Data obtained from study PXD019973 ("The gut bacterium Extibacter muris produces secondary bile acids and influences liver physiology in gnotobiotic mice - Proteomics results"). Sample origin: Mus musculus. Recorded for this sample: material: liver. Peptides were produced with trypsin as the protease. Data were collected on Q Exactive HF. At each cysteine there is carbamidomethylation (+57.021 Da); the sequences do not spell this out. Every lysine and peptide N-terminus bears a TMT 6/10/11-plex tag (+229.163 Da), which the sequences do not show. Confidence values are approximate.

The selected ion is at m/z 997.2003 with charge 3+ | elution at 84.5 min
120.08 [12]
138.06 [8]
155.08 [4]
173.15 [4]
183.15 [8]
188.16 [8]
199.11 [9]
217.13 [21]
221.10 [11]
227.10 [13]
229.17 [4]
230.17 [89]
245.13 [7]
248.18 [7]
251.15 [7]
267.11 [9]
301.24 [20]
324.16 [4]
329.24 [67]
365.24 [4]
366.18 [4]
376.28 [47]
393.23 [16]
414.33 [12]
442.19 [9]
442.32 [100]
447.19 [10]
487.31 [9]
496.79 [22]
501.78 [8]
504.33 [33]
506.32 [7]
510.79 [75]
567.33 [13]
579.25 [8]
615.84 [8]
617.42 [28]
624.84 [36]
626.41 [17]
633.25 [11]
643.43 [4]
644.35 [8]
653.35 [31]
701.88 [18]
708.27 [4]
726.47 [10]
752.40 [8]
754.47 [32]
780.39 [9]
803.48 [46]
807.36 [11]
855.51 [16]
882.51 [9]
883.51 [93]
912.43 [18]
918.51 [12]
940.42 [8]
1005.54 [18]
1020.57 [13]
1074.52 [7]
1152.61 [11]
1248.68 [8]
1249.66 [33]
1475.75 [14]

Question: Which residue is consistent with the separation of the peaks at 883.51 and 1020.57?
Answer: Delta = 137.06; match: histidine (H) (residue mass 137.06).

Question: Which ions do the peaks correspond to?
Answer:
y1	376.28
y2	504.33
y3	617.42
y5	803.48
b1	329.24
b2	442.32
b4	626.41
b5	754.47
b6	883.51
b7	1020.57
b7(2+)	510.79
b8(2+)	567.33
b9	1248.68
b9(2+)	624.84
b10(2+)	653.35
b11(2+)	701.88
y2-NH3	487.31
b7-H2O(2+)	501.78
b9-H2O(2+)	615.84
b10-H2O(2+)	644.35
a1	301.24
a2	414.33
a5	726.47
a6	855.51
int(GP)	155.08
int(PE-CO)	199.11
int(PF-CO)	217.13
int(PE)	227.10
int(PF)	245.13
int(HL)	251.15
int(EH)	267.11
int(PEP)	324.16
int(HLD)	366.18
int(PSQE)	442.19
int(PSQEH)	579.25
imm(F)	120.08
cleaved tag	230.17

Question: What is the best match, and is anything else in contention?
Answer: VIPSQEHLDGPLPEPFSNGEIQK 90%

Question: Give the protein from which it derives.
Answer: Na(+)/H(+) exchange regulatory cofactor NHE-RF1 (Nherf1, P70441), residues 239 to 261.